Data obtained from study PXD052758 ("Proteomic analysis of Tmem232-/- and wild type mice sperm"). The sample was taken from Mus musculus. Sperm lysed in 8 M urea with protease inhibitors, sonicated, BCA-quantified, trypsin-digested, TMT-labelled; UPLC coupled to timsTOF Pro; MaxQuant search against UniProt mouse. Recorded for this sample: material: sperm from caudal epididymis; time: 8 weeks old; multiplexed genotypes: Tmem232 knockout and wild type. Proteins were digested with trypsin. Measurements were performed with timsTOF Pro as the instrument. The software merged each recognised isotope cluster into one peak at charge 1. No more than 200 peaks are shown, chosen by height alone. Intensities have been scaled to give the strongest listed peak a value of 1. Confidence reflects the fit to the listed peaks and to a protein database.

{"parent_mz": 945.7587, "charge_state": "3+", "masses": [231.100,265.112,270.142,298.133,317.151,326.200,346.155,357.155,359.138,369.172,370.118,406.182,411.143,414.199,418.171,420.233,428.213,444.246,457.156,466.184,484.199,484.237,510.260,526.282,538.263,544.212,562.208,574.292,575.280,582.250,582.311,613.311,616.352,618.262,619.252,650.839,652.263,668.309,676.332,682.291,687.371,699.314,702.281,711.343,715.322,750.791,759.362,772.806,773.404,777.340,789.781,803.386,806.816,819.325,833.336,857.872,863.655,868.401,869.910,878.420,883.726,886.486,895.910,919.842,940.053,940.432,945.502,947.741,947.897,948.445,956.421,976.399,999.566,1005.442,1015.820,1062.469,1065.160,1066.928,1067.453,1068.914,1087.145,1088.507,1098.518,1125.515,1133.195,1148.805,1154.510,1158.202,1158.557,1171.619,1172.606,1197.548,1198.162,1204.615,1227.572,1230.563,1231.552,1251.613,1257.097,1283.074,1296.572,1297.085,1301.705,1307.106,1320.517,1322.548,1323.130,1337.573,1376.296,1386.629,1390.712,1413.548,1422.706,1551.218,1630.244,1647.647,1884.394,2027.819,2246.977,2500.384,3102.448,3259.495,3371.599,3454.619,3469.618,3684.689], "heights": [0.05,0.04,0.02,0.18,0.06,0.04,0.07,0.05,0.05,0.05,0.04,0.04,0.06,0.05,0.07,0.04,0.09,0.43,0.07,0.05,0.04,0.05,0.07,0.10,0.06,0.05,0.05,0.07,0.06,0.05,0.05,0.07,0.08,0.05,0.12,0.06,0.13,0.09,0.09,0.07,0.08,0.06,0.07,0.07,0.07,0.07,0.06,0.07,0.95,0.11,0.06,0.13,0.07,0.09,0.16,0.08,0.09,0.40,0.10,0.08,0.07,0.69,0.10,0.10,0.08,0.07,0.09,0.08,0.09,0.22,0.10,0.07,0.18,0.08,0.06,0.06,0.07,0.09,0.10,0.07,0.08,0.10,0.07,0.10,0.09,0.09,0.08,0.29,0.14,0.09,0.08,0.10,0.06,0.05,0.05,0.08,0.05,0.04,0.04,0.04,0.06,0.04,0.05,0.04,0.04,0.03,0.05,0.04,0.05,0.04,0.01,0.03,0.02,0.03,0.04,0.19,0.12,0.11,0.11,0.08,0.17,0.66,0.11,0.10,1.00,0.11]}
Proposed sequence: KDPSTGEMEEESTDENGLLSLEPAEK [90%]
Modifications: none | Chemical formula: C116H187N29O51S | Error: -3.8 ppm | Backbone bonds with an ion: 10 of 25 | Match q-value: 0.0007 | Neutral mass: 2834.254 Da
Peak identities: 773.404 y7, 886.486 y8, 444.246 y4, 1647.647 b15-H2O, 999.566 y9, 833.336 b15++, 652.263 b12-NH3++, 1125.515 y20++, 428.213 b4, 1066.928 b20-NH3++, 702.281 b13-H2O++, 715.322 b7, 1296.572 y24++, 414.199 internal ENGL, 544.212 b10-NH3++, 1320.517 b12, 1297.085 y24++ iso1